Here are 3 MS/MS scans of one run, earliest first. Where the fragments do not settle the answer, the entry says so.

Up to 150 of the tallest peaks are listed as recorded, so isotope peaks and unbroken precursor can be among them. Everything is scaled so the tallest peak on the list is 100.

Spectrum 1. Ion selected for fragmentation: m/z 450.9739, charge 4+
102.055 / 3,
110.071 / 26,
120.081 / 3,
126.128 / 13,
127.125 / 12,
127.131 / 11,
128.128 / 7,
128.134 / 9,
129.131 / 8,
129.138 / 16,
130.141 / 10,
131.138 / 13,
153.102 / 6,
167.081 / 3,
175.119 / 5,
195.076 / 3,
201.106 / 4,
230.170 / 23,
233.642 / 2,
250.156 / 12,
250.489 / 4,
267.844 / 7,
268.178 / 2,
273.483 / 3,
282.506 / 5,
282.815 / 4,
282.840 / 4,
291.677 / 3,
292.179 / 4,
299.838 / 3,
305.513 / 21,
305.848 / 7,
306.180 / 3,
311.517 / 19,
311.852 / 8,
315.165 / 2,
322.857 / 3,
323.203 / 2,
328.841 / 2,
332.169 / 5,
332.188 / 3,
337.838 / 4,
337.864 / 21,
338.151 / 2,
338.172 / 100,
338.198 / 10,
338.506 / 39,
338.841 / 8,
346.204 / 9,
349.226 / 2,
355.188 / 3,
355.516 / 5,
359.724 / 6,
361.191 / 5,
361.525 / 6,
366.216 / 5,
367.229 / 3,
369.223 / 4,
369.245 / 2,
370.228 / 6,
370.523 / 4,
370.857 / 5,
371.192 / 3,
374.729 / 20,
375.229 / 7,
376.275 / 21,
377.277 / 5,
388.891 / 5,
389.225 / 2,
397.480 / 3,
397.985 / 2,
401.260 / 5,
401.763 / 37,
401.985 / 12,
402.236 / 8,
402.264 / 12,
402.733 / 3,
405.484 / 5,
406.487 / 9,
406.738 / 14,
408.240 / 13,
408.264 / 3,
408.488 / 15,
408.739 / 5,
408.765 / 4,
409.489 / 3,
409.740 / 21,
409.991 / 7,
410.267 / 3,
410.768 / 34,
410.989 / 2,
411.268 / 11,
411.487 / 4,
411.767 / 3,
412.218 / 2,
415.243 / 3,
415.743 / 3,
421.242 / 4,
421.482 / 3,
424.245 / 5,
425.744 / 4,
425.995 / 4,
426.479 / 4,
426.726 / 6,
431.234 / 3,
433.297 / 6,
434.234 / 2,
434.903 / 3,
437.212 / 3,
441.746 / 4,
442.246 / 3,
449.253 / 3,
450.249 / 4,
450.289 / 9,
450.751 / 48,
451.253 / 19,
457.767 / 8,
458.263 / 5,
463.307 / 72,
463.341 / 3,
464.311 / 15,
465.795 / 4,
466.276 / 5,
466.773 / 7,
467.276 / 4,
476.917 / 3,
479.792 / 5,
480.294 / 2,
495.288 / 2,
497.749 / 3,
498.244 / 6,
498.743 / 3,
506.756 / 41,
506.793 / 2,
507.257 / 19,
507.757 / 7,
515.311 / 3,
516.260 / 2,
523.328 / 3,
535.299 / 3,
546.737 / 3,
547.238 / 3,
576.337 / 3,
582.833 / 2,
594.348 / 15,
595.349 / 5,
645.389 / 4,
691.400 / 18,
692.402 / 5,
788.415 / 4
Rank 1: (tmt)-HRRS(ph)PS(ph)PMSK(tmt)
Match probability: 99%
Alternatives: -
PTMs: a TMT 6/10/11-plex tag on the N-terminus, phosphorylation on S4, phosphorylation on S6 and a TMT 6/10/11-plex tag on K10
Formula: C64[13C]8H125N21[15N]2O24P2S
Mass error: -0.4 ppm
Explained intensity: 34%
Measured neutral mass: 1799.866 Da
Order not shown by the fragments: R3-S4
Assignments: 463.31 -> y2, 506.76 -> b6-H3PO4++, 110.07 -> immonium H, 230.17 -> whole tag, 376.28 -> y1, 374.73 -> b4-H3PO4++, 507.26 -> b6-H3PO4++ M+1, 691.40 -> y4, 129.14 -> reporter ion, 594.35 -> y3, 464.31 -> y2 M+1, 131.14 -> reporter ion, 126.13 -> reporter ion, 127.13 -> reporter ion, 127.13 -> reporter ion, 130.14 -> reporter ion, 346.20 -> y4++, 128.13 -> reporter ion, 129.13 -> reporter ion, 375.23 -> b4-H3PO4++ M+1, 128.13 -> reporter ion, 507.76 -> b6-H3PO4++ M+2, 426.73 -> prec-H3PO4++++ M+1, 692.40 -> y4 M+1, 595.35 -> y3 M+1, 377.28 -> y1 M+1, 426.48 -> prec-H3PO4++++, 282.82 -> b4+++, 546.74 -> b6-H2O++, 576.34 -> y3-H2O, 367.23 -> b1, 547.24 -> b6-H2O++ M+1, 523.33 -> b2, 315.17 -> b5+++

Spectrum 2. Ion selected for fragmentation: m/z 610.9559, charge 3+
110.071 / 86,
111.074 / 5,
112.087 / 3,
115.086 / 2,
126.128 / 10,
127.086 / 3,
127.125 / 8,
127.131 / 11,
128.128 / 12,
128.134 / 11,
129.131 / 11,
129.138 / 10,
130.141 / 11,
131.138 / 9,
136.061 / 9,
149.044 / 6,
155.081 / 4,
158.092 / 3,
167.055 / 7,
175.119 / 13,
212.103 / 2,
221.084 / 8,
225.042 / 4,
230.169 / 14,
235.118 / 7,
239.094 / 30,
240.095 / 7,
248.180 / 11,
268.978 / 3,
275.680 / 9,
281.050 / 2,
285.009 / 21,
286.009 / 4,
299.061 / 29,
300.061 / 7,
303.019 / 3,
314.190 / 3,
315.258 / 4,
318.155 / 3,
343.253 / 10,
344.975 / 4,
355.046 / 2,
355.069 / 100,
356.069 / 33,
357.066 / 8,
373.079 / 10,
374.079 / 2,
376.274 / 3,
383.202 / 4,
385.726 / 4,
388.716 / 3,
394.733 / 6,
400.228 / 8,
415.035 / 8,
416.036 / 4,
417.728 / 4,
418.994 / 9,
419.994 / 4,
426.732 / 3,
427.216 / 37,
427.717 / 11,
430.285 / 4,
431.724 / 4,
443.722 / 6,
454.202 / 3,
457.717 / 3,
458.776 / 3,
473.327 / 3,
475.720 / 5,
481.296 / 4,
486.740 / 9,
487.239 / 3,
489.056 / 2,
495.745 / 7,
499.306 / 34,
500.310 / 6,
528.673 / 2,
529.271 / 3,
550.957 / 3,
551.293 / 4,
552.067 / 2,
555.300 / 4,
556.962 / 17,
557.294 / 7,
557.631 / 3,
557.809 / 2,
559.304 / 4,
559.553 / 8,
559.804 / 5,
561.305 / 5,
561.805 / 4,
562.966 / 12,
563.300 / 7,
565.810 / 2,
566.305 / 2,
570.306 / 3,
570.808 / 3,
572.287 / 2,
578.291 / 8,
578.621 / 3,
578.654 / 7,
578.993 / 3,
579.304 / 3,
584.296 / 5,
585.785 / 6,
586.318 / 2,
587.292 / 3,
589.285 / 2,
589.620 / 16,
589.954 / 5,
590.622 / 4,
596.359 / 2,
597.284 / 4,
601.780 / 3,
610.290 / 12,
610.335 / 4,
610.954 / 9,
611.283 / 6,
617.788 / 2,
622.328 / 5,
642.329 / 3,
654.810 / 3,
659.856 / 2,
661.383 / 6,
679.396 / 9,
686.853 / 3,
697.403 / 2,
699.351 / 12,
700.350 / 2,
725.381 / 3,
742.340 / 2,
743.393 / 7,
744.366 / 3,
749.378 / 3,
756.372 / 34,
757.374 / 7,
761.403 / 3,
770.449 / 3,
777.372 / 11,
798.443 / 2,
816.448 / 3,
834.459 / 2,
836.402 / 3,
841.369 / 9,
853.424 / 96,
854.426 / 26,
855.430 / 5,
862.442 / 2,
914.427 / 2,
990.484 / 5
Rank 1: (tmt)-ISS(ph)PM(ox)HPGGGGQPQR
Match probability: 98%
Alternatives: -
PTMs: a TMT 6/10/11-plex tag on the N-terminus, phosphorylation on S3 and oxidation on M5
Formula: C70[13C]4H121N23[15N]O26PS
Mass error: +0.7 ppm
Explained intensity: 51%
Measured neutral mass: 1829.846 Da
Order not shown by the fragments: P4-M5, G10-Q12, P13-Q14
Assignments: 853.42 -> y9, 110.07 -> immonium H, 427.22 -> y9++, 499.31 -> b3-H3PO4, 756.37 -> y8, 854.43 -> y9 M+1, 589.62 -> prec-CH4SO+++, 230.17 -> whole tag, 175.12 -> y1, 128.13 -> reporter ion, 699.35 -> y7, 129.13 -> reporter ion, 777.37 -> b5-CH4SO, 128.13 -> reporter ion, 130.14 -> reporter ion, 427.72 -> y9++ M+1, 127.13 -> reporter ion, 129.14 -> reporter ion, 126.13 -> reporter ion, 343.25 -> b1, 610.95 -> prec+++, 841.37 -> b5, 131.14 -> reporter ion, 400.23 -> y3, 127.13 -> reporter ion, 578.29 -> prec-H3PO4+++, 743.39 -> b5-H3PO4, 757.37 -> y8 M+1, 495.75 -> y10++, 235.12 -> internal HP, 500.31 -> b3-H3PO4 M+1, 611.28 -> prec+++ M+1, 585.79 -> y12-CH4SO++, 111.07 -> immonium H M+1, 990.48 -> y10, 855.43 -> y9 M+2, 589.95 -> prec-CH4SO+++ M+1, 155.08 -> internal PG, 315.26 -> a1, 383.20 -> y3-NH3, 597.28 -> b3, 430.29 -> b2, 836.40 -> y9-NH3, 112.09 -> immonium R-NH3, 642.33 -> y6, 454.20 -> internal PGGGGQ, 127.09 -> internal PG-CO, 578.62 -> prec-H3PO4+++ M+1, 158.09 -> y1-NH3, 596.36 -> b4-H3PO4, 700.35 -> y7 M+1, 212.10 -> internal PGG, 617.79 -> y12++, 914.43 -> b6-CH4SO

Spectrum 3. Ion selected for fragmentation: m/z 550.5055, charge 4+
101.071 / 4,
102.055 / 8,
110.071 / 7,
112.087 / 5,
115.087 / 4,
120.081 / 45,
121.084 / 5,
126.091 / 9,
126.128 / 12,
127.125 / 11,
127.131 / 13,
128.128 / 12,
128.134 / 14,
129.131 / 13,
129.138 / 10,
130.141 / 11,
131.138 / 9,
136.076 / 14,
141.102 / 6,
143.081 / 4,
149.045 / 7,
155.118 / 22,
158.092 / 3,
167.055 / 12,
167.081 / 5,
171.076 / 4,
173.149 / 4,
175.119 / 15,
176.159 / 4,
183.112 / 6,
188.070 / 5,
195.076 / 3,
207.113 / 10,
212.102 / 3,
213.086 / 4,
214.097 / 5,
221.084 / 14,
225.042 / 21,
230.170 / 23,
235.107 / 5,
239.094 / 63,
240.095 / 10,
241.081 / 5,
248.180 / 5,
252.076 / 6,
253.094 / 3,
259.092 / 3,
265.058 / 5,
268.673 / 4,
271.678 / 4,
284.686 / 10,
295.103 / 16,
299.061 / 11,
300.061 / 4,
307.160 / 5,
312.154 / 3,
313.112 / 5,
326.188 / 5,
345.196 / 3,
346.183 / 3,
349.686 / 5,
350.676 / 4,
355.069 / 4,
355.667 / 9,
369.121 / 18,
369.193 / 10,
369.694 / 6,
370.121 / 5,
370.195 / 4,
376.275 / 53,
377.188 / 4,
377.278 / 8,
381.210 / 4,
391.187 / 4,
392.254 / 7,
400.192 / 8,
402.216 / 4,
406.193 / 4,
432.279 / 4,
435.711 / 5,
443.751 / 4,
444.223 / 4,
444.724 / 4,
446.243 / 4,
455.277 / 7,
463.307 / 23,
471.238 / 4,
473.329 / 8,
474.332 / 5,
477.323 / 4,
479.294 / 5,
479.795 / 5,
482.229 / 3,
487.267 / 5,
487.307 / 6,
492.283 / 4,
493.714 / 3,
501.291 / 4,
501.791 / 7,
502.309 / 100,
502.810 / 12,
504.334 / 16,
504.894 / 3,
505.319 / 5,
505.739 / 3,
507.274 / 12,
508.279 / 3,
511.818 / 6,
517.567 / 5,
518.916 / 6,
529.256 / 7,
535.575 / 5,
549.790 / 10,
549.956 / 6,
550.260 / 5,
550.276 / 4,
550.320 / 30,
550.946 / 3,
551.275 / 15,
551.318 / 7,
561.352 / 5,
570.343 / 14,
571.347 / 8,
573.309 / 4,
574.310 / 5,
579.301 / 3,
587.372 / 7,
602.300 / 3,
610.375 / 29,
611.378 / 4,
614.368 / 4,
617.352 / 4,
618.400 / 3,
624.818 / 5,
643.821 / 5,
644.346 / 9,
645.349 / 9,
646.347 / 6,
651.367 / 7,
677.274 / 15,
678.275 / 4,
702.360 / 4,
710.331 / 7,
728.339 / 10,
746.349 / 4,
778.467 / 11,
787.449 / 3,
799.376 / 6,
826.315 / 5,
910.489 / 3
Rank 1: (tmt)-DTS(ph)SGSAAASFEQM(ox)QK(tmt)
Match probability: 45%
Alternatives: (tmt)-DTSS(ph)GSAAASFEQM(ox)QK(tmt) 35%; (tmt)-DTSSGS(ph)AAASFEQM(ox)QK(tmt) 5%
Measured neutral mass: 2197.993 Da
Assignments, taking the likeliest candidate: 376.28 -> y1, 120.08 -> immonium F, 230.17 -> whole tag, 504.33 -> y2, 128.13 -> reporter ion, 127.13 -> reporter ion, 129.13 -> reporter ion, 126.13 -> reporter ion, 128.13 -> reporter ion, 130.14 -> reporter ion, 127.13 -> reporter ion, 129.14 -> reporter ion, 131.14 -> reporter ion, 102.06 -> immonium E, 377.28 -> y1 M+1, 587.37 -> y3-CH4SO, 651.37 -> y3, 487.31 -> y2-NH3, 826.32 -> b6-H2O, 326.19 -> y3++, 121.08 -> immonium F M+1, 446.24 -> b2, 101.07 -> immonium Q, 746.35 -> b6-H3PO4, 602.30 -> b4-H3PO4, 345.20 -> b1

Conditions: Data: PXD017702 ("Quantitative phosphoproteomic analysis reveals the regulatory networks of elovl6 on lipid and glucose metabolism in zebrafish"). The origin of the sample is Danio rerio. The study asks how loss of the fatty acid elongase elovl6 rewires lipid and glucose metabolism in zebrafish liver. Livers of wild-type and elovl6 knockout fish (three fish pooled per sample, three samples per genotype) were analysed by transcriptomics, TMT proteomics and TMT phosphoproteomics. These runs are high-pH fractions of one TMT-labelled, phosphopeptide-enriched pool holding both genotypes. Experimental condition: material: liver; extract: IMAC phosphopeptide enrichment; tmt mix: wild type and elovl6 knockout livers. Proteins were proteolysed with trypsin. Instrument: Q Exactive Plus (fragmentation by HCD).